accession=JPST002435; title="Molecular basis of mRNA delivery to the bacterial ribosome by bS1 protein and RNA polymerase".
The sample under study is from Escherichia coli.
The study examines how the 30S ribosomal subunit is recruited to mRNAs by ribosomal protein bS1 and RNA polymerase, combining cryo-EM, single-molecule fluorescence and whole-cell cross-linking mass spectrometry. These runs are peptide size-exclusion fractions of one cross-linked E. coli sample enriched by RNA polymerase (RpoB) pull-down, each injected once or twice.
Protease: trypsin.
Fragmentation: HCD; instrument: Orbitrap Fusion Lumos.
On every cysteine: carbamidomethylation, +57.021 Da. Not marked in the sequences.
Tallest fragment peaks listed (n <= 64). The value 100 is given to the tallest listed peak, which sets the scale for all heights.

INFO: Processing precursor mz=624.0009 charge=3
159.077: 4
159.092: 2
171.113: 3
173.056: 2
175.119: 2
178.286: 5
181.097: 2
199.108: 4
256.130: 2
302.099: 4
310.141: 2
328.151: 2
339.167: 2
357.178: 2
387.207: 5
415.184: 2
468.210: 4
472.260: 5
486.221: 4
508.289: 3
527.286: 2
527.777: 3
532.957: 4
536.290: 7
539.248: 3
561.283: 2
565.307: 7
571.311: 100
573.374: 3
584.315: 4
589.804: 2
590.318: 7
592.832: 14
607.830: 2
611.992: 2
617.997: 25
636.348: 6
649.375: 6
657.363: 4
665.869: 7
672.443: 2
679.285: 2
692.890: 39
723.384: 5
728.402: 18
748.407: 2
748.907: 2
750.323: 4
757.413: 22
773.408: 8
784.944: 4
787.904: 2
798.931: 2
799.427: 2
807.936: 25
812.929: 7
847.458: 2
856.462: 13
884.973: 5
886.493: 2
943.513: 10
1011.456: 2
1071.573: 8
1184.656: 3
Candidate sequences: {"TGPTESLIQGLHQSVFR": 0.99}
Chemical formula: C82H132N24O26; Calculated mass: 1868.9745 Da; Error: +3.4 ppm; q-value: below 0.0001; Taxon: Escherichia coli; Order not shown by the fragments: S14-F16
Annotated peaks:
| m/z | ion |
|---|---|
| 159.077 | b2+ |
| 171.113 | internal-GL |
| 175.119 | y1+ |
| 181.097 | internal-PT-H2O |
| 199.108 | internal-PT |
| 256.130 | b3+ |
| 310.141 | internal-PTE-H2O |
| 328.151 | internal-PTE |
| 339.167 | b4-H2O+ |
| 357.178 | b4+ |
| 387.207 | y6++ |
| 415.184 | internal-PTES |
| 468.210 | b5-H2O+ |
| 472.260 | y8++ |
| 486.221 | b5+ |
| 508.289 | y4+ |
| 527.286 | y9-H2O++ |
| 527.777 | y9-NH3++ |
| 536.290 | y9++ |
| 571.311 | y15+++ |
| 584.315 | y10-NH3++ |
| 590.318 | y16+++ |
| 592.832 | y10++ |
| 617.997 | prec-H2O+++ |
| 636.348 | y5+ |
| 649.375 | y11++ |
| 692.890 | y12++ |
| 748.407 | y13-H2O++ |
| 748.907 | y13-H2O++ 13C |
| 757.413 | y13++ |
| 773.408 | y6+ |
| 798.931 | y14-H2O++ |
| 799.427 | b8+ |
| 807.936 | y14++ |
| 847.458 | y15-H2O++ |
| 856.462 | y15++ |
| 884.973 | y16++ |
| 886.493 | y7+ |
| 943.513 | y8+ |
| 1071.573 | y9+ |
| 1184.656 | y10+ |